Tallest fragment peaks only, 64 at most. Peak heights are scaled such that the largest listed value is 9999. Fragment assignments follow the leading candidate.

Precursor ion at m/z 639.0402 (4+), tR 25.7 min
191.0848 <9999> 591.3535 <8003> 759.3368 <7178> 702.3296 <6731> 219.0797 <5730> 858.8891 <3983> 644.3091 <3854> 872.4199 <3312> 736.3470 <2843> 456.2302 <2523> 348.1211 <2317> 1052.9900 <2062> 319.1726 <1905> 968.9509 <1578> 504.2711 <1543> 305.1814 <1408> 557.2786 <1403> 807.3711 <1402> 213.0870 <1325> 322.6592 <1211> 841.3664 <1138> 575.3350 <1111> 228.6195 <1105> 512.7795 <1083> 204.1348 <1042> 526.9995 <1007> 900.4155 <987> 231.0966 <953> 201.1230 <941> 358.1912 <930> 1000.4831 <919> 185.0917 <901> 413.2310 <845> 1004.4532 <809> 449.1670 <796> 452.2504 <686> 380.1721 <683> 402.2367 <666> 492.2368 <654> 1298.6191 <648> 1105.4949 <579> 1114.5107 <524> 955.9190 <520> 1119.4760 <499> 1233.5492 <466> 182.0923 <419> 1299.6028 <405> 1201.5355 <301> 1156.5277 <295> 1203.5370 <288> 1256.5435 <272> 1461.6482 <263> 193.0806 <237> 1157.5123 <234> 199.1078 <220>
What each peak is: {"319.17": "y3", "456.23": "y4", "228.62": "y4²⁺", "557.28": "y5", "644.31": "y6", "322.66": "y6²⁺", "759.34": "y7", "380.17": "y7²⁺", "872.42": "y8", "1000.48": "y9", "1114.51": "y10", "1298.62": "y12", "900.42": "y16²⁺", "968.95": "y17²⁺", "1004.45": "y18²⁺", "1052.99": "y19²⁺", "702.33": "y19³⁺", "1233.55": "y22²⁺", "219.08": "b2", "348.12": "b3", "449.17": "b4", "841.37": "b15²⁺", "492.24": "y9-NH3²⁺", "191.08": "a2", "185.09": "int PS", "199.11": "int TP", "213.09": "int ET-H2O", "231.10": "int ET"}
Top hit: SMETPAHDRTEPSNQLDSTHSGR (prob. 99%)
Monoisotopic mass: 2552.1310 Da
Error: +0.3 ppm
Matched intensity: 66%
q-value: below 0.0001
Observed mass: 2552.132 Da
Order not shown by the fragments: D8-E11, P12-S13, S21-R23

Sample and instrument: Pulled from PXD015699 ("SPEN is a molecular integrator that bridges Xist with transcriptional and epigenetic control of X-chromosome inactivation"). Organism: Mus musculus. Conditions of this sample: material: nuclear extract; extract: GFP-trap immunoprecipitate. Proteins were proteolysed with trypsin. Recorded with HCD fragmentation (instrument: Q Exactive HF-X).